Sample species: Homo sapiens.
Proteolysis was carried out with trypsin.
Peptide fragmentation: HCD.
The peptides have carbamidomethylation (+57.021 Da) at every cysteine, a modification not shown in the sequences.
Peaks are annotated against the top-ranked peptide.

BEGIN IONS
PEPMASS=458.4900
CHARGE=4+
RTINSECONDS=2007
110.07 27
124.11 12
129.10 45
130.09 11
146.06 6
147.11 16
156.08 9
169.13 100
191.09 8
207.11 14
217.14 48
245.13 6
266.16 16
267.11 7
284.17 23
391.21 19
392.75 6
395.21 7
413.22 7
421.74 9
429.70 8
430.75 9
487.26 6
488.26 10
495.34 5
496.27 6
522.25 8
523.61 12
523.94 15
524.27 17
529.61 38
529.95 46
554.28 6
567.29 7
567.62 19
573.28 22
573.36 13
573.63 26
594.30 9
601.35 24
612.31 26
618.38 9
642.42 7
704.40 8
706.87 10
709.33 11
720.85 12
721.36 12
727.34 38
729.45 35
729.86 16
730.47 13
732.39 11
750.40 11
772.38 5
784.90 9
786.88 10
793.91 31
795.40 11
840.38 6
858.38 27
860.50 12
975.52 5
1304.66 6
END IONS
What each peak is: 147.11 y1 | 284.17 y2 | 413.22 y3 | 207.11 y3 2+ | 612.31 y5 | 727.34 y6 | 858.38 y7 | 429.70 y7 2+ | 750.40 y12 2+ | 793.91 y13 2+ | 529.61 y13 3+ | 245.13 b2 | 732.39 b6 | 129.10 y1-H2O | 130.09 y1-NH3 | 266.16 y2-H2O | 395.21 y3-H2O | 594.30 y5-H2O | 709.33 y6-H2O | 840.38 y7-H2O | 784.90 y13-H2O 2+ | 217.14 a2 | 704.40 a6 | 391.21 int(SFR) | 488.26 int(SFRP) | 495.34 int(RPIK) | 522.25 int(MSFR) | 110.07 Imm-H | 529.95 y13 3+ isotope
Candidate: LMSFRPIKMDAQEHK
Probability: 0.90
Mods: none
Chemical formula: C80H131N23O22S2
Precursor mass error: +1.6 ppm
Intensity explained: 52%
Neutral mass: 1829.931 Da
Residues the ladder does not order: L1-M2, F4-P6, I7-K8, A11-Q12